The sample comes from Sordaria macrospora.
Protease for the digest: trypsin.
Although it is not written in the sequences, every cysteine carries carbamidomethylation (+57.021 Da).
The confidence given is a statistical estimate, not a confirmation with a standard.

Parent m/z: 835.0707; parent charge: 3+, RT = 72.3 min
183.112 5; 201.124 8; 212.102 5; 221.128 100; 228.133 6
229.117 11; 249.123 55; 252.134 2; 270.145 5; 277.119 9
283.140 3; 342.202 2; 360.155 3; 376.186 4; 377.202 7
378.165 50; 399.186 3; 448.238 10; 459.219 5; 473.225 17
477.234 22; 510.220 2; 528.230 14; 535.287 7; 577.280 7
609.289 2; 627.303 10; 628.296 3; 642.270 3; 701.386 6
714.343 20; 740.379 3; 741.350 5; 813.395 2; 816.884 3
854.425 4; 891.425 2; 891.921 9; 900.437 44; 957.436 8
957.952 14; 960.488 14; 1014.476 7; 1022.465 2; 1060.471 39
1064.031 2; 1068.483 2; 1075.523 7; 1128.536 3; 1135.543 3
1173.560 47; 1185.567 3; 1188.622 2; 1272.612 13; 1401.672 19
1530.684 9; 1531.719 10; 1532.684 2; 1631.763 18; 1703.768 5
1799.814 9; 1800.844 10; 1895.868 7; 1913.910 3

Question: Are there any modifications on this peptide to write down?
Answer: No, none to report.

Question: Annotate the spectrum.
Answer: {"201.12": "int. EV-CO", "212.10": "int. NP", "221.13": "a2", "228.13": "int. IN", "229.12": "int. EV", "249.12": "b2", "252.13": "int. PAT-H2O", "270.15": "int. PAT", "277.12": "int. FE", "283.14": "int. NPA", "342.20": "int. EVI", "360.16": "b3-H2O", "376.19": "int. FEV", "377.20": "y3", "378.17": "b3", "399.19": "int. PATE", "448.24": "y4", "459.22": "b4-H2O", "477.23": "b4", "528.23": "int. PATEE", "577.28": "y5", "628.30": "y11-NH3^2+", "714.34": "y6", "813.40": "y7", "854.43": "b8-H2O", "891.43": "y16-H2O^2+", "891.92": "y16-NH3^2+", "900.44": "y8", "957.44": "y17^2+", "1060.47": "y9", "1173.56": "y10", "1272.61": "y11", "1401.67": "y12", "1530.68": "y13", "1631.76": "y14", "1799.81": "y16", "1895.87": "y17-H2O", "1913.91": "y17"}

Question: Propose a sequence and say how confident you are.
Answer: TFEVINPATEEVICSVHEATEK
Match confidence: 99%